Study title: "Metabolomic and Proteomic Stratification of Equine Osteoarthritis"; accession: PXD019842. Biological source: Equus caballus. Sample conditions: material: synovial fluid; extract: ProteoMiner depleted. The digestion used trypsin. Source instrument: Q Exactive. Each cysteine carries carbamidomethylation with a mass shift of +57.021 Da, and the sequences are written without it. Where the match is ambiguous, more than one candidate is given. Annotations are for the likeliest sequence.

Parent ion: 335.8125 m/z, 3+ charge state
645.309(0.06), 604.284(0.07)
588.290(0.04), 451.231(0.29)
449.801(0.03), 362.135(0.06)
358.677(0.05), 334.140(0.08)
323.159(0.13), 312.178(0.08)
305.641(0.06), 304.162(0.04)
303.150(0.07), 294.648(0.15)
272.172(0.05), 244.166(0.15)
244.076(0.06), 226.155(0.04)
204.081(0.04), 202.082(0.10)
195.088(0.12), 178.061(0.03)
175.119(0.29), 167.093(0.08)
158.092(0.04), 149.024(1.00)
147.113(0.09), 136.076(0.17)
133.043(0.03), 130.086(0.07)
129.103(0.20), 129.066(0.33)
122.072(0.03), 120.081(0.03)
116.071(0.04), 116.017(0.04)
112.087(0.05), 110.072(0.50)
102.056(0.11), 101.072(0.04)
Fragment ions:
110.072  immonium H
451.231  y3
175.119  y1
294.648  y4++
323.159  y5++
102.056  a1
645.309  y5
358.677  y6++
112.087  immonium R-NH3
304.162  y2
158.092  y1-NH3
588.290  y4
133.043  immonium C(cam)
120.081  immonium F
Putative peptide: ECAGHFER, 0.99
Modifications: only the fixed ones
Elemental formula: C41H60N14O14S
Share of listed intensity explained: 37%
Bonds covered: 6 of 7
Source protein: Sulfhydryl oxidase (QSOX1, A0A9L0S1K0)
Position in protein: 459-466
Residues the ladder does not order: E1-C2